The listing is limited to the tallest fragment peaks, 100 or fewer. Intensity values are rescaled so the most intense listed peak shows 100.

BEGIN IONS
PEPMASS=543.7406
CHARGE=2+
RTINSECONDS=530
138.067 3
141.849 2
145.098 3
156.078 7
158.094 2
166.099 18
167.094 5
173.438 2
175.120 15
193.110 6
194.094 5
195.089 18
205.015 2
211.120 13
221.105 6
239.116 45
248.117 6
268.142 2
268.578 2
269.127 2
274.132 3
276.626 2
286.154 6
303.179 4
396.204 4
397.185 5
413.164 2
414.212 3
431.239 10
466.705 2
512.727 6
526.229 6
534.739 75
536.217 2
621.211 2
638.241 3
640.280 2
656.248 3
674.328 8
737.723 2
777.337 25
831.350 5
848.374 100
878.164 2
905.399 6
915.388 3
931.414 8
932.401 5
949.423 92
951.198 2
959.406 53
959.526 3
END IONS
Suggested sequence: HTACNEQQR - very strong
Theoretical neutral mass: 1085.4672 Da | Matched intensity: 70% | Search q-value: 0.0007 | Measured neutral mass: 1085.467 Da | Order not shown by the fragments: N5-E6
Assigned peaks: y1-NH3+ = 158.094, y1+ = 175.120, a2+ = 211.120, b2-H2O+ = 221.105, b2+ = 239.116, y2-NH3+ = 286.154, y2+ = 303.179, b4+ = 413.164, y3-NH3+ = 414.212, y3+ = 431.239, y8-NH3++ = 466.705, p-H2O++ = 534.739, b6-H2O+ = 638.241, b6+ = 656.248, y5+ = 674.328, y6+ = 777.337, y7-NH3+ = 831.350, y7+ = 848.374, y8-H2O+ = 931.414, y8-NH3+ = 932.401, y8+ = 949.423

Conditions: Proteins were proteolysed with trypsin. Acquisition: HCD on Orbitrap Exploris 480.